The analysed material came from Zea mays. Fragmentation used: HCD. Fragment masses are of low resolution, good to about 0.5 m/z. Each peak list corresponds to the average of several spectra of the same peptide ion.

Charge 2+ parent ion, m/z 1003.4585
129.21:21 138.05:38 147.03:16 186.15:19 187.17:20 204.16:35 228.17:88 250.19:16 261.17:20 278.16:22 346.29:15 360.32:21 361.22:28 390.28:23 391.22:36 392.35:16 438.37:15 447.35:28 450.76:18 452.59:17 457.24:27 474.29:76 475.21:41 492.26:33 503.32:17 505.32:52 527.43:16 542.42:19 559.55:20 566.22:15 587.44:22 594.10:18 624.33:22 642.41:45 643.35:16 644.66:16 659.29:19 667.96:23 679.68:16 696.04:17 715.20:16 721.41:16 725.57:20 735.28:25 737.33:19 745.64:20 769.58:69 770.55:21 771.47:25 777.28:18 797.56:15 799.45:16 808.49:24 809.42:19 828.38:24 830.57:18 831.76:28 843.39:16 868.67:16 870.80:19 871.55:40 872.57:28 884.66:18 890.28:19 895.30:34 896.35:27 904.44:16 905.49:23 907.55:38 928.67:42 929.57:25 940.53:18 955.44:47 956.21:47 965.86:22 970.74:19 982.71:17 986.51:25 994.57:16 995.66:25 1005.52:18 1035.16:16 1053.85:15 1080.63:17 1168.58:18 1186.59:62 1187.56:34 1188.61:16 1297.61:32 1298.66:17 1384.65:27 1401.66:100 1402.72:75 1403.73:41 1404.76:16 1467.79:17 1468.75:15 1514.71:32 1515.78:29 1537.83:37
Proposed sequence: LNYTISQGEETQHDENK, 0.99
Identified fragments: y2 = 261.17, y3 = 390.28, y4 = 505.32, y5 = 642.41, y7 = 871.55, y10 = 1186.59, y12 = 1401.66, y13 = 1514.71, y14++ = 808.49, b2 = 228.17, b3 = 391.22, b4 = 492.26, y1-H2O = 129.21, y5-H2O = 624.33, y10-H2O = 1168.58, y11-NH3 = 1297.61, y12-NH3 = 1384.65, b4-H2O = 474.29, b5-H2O = 587.44, p-H2O++ = 994.57, y5 M+1 = 643.35, y7 M+1 = 872.57, y10 M+1 = 1187.56, y11-NH3 M+1 = 1298.66, y12 M+1 = 1402.72, y13 M+1 = 1515.78